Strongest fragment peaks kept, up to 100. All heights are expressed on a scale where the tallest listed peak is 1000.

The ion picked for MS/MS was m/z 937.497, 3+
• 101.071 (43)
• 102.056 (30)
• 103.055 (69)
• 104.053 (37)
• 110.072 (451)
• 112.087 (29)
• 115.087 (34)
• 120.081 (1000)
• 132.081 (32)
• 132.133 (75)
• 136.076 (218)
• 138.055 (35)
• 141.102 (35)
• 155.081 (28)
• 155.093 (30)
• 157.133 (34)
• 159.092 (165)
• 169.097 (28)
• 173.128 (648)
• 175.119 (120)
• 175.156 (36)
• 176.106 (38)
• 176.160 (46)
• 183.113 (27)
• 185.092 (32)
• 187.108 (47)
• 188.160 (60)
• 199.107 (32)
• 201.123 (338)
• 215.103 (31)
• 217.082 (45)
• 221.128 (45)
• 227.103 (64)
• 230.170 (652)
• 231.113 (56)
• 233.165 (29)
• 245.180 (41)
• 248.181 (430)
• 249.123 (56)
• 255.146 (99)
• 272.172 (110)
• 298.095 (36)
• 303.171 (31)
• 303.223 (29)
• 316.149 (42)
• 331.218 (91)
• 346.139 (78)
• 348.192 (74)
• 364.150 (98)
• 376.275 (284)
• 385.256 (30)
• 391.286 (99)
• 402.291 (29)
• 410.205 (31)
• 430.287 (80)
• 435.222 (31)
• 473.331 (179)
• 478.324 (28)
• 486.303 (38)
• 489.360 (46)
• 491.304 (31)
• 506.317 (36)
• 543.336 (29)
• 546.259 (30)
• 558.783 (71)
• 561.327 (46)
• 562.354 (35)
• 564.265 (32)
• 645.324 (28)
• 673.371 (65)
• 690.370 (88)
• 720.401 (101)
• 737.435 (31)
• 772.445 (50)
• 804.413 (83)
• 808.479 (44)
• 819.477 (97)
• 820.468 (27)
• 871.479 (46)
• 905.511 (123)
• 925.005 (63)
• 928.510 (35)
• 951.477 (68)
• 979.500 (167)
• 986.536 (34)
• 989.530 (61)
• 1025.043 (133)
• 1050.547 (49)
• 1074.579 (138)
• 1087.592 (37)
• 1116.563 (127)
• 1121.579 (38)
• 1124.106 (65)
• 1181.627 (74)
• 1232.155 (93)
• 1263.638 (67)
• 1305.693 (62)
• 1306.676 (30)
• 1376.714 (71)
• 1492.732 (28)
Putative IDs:
1) SLFTDVVAEK(tmt)DLFHC(cam)VSFTLPR | 99%
Modified residues: a TMT 6/10/11-plex tag on K10 and carbamidomethylation on C15 | Elemental formula: C126[13C]4H201N30[15N]O36S | Theoretical neutral mass: 2809.4676 Da | Explained intensity: 62% | Backbone bonds with an ion: 18 of 21 | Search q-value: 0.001 | Source protein: Alpha-2-macroglobulin (A2M, Q7SIH1) | Residues: 72-93 | Observed mass: 2809.469 Da | Residues whose order the peaks leave open: S1-L2, K10-D11, S17-F18
Marked peaks: y1 (175.119), y2 (272.172), y3 (385.256), y4 (486.303), y6 (720.401), y7 (819.477), y8 (979.500), y9 (1116.563), y9^2+ (558.783), y10 (1263.638), y11 (1376.714), y13^2+ (925.005), y14^2+ (989.530), y15^2+ (1025.043), y16^2+ (1074.579), y17^2+ (1124.106), y18^2+ (1181.627), y19^2+ (1232.155), y20^2+ (1305.693), b2 (201.123), b3 (348.192), b5 (564.265), y2-NH3 (255.146), b2-H2O (183.113), b5-H2O (546.259), b6-H2O (645.324), a2 (173.128), int(VS-H2O) (169.097), int(VS) (187.108), int(DV) (215.103), int(TD) (217.082), int(FT-CO) (221.128), int(FT-H2O) (231.113), int(FT) (249.123), int(HC(cam)) (298.095), int(TDV) (316.149), int(FTD-H2O) (346.139), int(FTD) (364.150), int(VSFT) (435.222), int(AEK(tmt)D) (673.371), Imm-E (102.056), Imm-H (110.072), Imm-R-NH3 (112.087), Imm-F (120.081), intact tag (230.170)

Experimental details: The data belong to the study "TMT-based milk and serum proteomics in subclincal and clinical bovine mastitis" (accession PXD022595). The biological source of the sample is Bos taurus. The sample: material: serum. Peptides were generated by digestion with trypsin. Spectrometer: Q Exactive.